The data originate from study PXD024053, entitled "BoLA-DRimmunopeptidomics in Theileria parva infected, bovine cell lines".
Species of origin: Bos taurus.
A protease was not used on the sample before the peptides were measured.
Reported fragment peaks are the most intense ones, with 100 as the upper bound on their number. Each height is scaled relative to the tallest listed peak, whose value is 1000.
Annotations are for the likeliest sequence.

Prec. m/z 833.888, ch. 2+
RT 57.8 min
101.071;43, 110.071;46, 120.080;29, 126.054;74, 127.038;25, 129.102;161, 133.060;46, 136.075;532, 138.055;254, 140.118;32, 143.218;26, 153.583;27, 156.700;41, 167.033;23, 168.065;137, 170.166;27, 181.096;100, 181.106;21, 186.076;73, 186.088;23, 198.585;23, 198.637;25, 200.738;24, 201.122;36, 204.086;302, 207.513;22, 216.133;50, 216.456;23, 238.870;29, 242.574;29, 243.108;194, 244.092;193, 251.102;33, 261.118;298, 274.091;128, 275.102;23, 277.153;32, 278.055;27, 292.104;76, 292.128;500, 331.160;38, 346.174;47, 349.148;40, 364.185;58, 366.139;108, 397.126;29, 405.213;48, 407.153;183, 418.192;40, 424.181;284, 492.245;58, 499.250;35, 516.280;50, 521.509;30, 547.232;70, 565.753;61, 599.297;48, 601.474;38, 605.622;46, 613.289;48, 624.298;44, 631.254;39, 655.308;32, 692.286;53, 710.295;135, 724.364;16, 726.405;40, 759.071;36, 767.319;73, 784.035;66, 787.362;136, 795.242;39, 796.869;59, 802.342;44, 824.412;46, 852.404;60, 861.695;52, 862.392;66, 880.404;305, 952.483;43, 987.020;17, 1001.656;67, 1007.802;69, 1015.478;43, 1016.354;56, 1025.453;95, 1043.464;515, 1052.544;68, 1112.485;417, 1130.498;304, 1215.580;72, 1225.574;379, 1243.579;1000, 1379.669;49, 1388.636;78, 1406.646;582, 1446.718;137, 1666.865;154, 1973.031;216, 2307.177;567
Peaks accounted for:
133.060	y2 +GG
261.118	y3 +Q
424.181	y4 +Y
624.298	y6 +SI
787.362	y7 +Y
216.133	b2 +SK
331.160	b3 +D
418.192	b4 +S
547.232	b5 +E
710.295	b6 +Y
767.319	b7 +G
880.404	b8 +L
1043.464	b9 +Y
1130.498	b10 +S
565.753	b10(2+)
1243.579	b11 +I
1406.646	b12 +Y
243.108	y3-H2O
244.092	y3-NH3
407.153	y4-NH3
692.286	b6-H2O
862.392	b8-H2O
1025.453	b9-H2O
1112.485	b10-H2O
1225.574	b11-H2O
613.289	b11-H2O(2+)
1388.636	b12-H2O
852.404	a8
1215.580	a11
186.088	int. QG
201.122	int. SI
251.102	int. YS
277.153	int. LY
292.128	int. YQ
346.174	int. LYS-H2O
349.148	int. YQG
364.185	int. LYS
405.213	int. IYQ
492.245	int. SIYQ
101.071	immonium Q
136.075	immonium Y
Assignment: SKDSEYGLYSIYQGG
Chance of being right: 0.99
Other possibilities: none in contention
Monoisotopic mass: 1665.7522 Da
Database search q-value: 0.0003
Neutral mass: 1665.761 Da
Order taken from the database: S1-K2